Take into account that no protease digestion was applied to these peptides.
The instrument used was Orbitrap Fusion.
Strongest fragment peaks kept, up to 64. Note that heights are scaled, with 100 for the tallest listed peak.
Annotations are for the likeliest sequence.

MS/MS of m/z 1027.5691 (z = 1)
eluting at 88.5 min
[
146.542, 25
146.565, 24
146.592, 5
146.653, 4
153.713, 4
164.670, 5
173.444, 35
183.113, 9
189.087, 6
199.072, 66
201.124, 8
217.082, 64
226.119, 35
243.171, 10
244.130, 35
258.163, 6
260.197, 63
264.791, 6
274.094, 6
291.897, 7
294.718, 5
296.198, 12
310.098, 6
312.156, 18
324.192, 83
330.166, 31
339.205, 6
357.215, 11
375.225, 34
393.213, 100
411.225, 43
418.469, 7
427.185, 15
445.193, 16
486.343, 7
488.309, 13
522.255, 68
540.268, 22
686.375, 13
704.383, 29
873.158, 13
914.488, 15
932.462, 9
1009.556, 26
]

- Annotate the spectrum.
  - 260.197: y2 +KL
- 375.225: y3 +D
- 488.309: y4 +L
- 704.383: y6 +SE
- 324.192: b3 +(-17.03)-QVI
- 411.225: b4 +S
- 540.268: b5 +E
- 357.215: y3-H2O
- 686.375: y6-H2O
- 393.213: b4-H2O
- 522.255: b5-H2O
- 183.113: a2
- 296.198: a3
- 1009.556: prec-H2O
- 189.087: int(SE-CO)
- 199.072: int(SE-H2O)
- 201.124: int(IS)
- 217.082: int(SE)
- 244.130: int(DK)
- 312.156: int(ISE-H2O)
- 330.166: int(ISE)
- 445.193: int(SELD)

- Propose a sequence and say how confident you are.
    (-17.03)-QVISELDKL [99%]

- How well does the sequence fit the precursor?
  The m/z should be 1027.5670 in theory, so the error is +2.0 ppm.